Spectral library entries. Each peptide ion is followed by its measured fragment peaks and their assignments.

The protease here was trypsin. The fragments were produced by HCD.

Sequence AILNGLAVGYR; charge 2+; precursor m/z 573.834
120.081 46
120.192 17
129.103 33
157.133 100 a2
177.102 27
185.128 49 b2
211.108 18
228.135 17 int(LN)
363.184 24
395.203 32 y3
416.515 21
488.199 21
494.275 30 y4
565.310 66 y5
735.420 45 y7
849.459 75 y8
962.545 65 y9
P(correct): 0.99

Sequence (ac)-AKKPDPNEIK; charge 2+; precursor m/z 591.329
129.102 100 y1-H2O
147.114 11 y1
163.891 5
228.134 6
238.609 6
242.149 6 b2
260.196 6 y2
341.144 5 int(PNE)
416.259 6
553.224 5 int(PDPNE)
582.325 8 b5
600.332 29 y5
681.329 5
760.879 5
809.395 5
812.418 29 y7
813.447 5
940.508 6 y8
1197.588 6
P(correct): 0.99

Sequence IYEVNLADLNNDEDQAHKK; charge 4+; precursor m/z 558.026
170.091 1
173.128 2
177.003 2
178.054 9
192.015 2
192.999 2
199.180 1
201.124 6
209.999 3
210.025 100
214.119 2
228.134 4
229.119 3
249.160 3 a2
260.196 2
275.207 2 y2
277.155 3 b2
293.114 3
299.172 8
325.148 2
331.233 4
343.160 2
406.198 2 b3
412.261 3 y3
505.267 2 b4
599.776 4 y10^2
619.312 3 b5
688.326 2
714.333 2
726.393 2 y6
749.861 2
855.442 3 y7
913.496 2
970.461 2 y8
1084.501 2 y9
P(correct): 0.99

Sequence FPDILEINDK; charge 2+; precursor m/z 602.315
129.102 79 y1-H2O
130.086 29 y1-NH3
138.786 21
147.113 52 y1
161.092 27
171.075 24
189.087 39
203.822 20
213.087 86
217.134 27 a2
262.137 31 y2
284.160 56
286.676 20
326.172 52 int(PDI)
343.162 54 int(IND)
360.155 26 b3
374.238 44
376.179 45 y3
469.314 18
489.263 70 y4
496.273 24
528.783 81 y9^2
529.278 37
618.311 62 y5
731.396 78 y6
744.393 26
805.378 100
815.419 37
816.401 19
844.469 43 y7
904.455 71
959.507 63 y8
960.497 32
1197.098 35
P(correct): 0.99